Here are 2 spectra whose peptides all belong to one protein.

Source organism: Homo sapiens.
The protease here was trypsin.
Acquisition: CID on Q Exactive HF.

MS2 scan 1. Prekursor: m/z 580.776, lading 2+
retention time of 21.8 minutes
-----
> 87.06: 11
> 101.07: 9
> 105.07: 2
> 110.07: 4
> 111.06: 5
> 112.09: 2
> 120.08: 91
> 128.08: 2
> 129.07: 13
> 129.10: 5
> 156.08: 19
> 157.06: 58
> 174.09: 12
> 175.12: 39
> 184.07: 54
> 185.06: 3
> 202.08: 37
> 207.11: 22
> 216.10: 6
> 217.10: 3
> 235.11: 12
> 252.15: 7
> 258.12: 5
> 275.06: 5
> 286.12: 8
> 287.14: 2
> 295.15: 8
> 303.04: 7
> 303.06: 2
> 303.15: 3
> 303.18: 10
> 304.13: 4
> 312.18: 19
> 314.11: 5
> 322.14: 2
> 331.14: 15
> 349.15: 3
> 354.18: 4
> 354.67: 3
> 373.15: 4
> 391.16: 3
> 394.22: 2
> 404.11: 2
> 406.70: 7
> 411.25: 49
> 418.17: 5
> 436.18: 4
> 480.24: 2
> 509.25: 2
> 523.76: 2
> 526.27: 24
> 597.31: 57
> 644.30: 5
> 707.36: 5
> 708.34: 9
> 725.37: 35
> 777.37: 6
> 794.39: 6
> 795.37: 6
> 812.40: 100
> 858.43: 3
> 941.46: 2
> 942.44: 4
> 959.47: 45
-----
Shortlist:
#1 (+57.02)-GSFSQADVHR - 90%
Assigned peaks: 812.40: y_7+, 120.08: immonium F, 597.31: y_5+, 184.07: b_2-H2O+, 411.25: y_3+, 959.47: y_8+, 175.12: y_1+, 202.08: b_2+, 725.37: y_6+, 526.27: y_4+, 207.11: SF-CO internal, 312.18: y_2+, 331.14: b_3-H2O+, 235.11: SF internal, 174.09: a_2+, 87.06: a_1+, 708.34: y_6-NH3+, 101.07: immonium Q, 295.15: y_2-NH3+, 406.70: y_7++, 794.39: y_7-H2O+, 795.37: y_7-NH3+, 216.10: SQ internal, 707.36: y_6-H2O+, 418.17: b_4-H2O+, 354.18: y_6-H2O++, 110.07: immonium H, 942.44: y_8-NH3+, 436.18: b_4+, 304.13: SFS-H2O internal, 349.15: b_3+, 354.67: y_6-NH3++, 217.10: SF-H2O internal, 509.25: y_4-NH3+, 394.22: y_3-NH3+, 322.14: SFS internal, 287.14: SQA internal, 112.09: immonium R-NH3, 480.24: y_8++, 523.76: y_9++, 941.46: y_8-H2O+

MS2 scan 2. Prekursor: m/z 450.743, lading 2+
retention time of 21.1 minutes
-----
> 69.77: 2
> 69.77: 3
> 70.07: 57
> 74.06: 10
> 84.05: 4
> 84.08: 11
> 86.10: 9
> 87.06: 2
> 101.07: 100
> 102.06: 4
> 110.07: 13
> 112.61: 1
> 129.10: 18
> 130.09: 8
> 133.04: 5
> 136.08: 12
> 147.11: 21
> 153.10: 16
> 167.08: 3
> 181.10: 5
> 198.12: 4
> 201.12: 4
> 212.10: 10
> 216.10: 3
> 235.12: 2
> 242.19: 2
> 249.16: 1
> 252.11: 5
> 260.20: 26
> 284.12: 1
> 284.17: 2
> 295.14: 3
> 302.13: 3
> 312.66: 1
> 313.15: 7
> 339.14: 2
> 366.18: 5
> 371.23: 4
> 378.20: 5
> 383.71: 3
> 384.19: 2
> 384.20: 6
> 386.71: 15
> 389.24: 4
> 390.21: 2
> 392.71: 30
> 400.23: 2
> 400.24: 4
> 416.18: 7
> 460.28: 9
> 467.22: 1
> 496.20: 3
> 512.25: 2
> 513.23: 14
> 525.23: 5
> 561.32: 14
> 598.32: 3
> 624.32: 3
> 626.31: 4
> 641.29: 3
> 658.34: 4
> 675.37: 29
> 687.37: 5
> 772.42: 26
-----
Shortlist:
#1 (+57.02)-APNTAELK - 90%
Assigned peaks: 101.07: a_1+, 70.07: immonium P, 675.37: y_6+, 772.42: y_7+, 260.20: y_2+, 147.11: y_1+, 129.10: y_1-H2O+, 386.71: y_7++, 513.23: PNTAE internal, 561.32: y_5+, 84.08: immonium K-NH3, 212.10: PN internal, 74.06: immonium T, 460.28: y_4+, 86.10: immonium L/I, 130.09: y_1-NH3+, 313.15: PNT internal, 416.18: NTAE internal, 378.20: y_7-NH3++, 102.06: immonium E, 389.24: y_3+, 626.31: PNTAEL internal, 371.23: y_3-H2O+, 658.34: y_6-NH3+, 84.05: immonium E-H2O, 198.12: a_2+, 216.10: NT internal, 295.14: PNT-H2O internal, 302.13: TAE internal, 641.29: b_6+, 384.19: PNTA internal, 242.19: y_2-H2O+, 512.25: b_5+, 87.06: immonium N, 284.12: TAE-H2O internal

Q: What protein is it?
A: Transcription factor p65 (RELA, Q04206).

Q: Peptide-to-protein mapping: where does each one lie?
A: APNTAELK (188-195), GSFSQADVHR (237-246).

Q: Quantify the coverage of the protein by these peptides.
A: 3% of the sequence (18 out of 551 residues).